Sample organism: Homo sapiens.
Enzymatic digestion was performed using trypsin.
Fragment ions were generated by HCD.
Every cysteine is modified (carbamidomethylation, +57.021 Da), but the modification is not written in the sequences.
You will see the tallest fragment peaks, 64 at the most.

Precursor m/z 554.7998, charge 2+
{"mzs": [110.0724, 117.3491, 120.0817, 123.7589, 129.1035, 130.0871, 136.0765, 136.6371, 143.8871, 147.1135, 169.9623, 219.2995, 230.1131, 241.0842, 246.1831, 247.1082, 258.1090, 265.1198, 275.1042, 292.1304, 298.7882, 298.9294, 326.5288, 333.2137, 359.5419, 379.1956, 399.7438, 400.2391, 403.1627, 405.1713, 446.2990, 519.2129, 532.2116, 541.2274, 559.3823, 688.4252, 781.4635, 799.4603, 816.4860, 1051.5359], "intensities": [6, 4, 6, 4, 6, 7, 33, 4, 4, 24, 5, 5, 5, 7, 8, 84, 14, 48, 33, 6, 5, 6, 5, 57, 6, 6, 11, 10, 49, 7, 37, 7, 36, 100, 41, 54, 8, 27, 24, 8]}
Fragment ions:
y1	147.1135
y2	246.1831
y3	333.2137
y4	446.2990
y5	559.3823
y6	688.4252
y7	816.4860
y1-H2O	129.1035
y1-NH3	130.0871
y7-NH3	799.4603
y7-H2O++	399.7438
y7-NH3++	400.2391
b2-H2O	275.1042
b3-H2O	403.1627
b4-H2O	532.2116
a2	265.1198
internal QE-CO	230.1131
internal QE	258.1090
internal YQ	292.1304
imm Y	136.0765
Candidates: {"EYQELLSVK": "98%"}
Monoisotopic mass: 1107.5812 Da
Mass error: +3.5 ppm
Bond coverage: 7 of 8
Protein match: Keratin, type II cytoskeletal 73 (KRT73, Q86Y46)
Protein positions: 416-424
Organism: Homo sapiens
Order not fixed by the main ion series: E1-Y2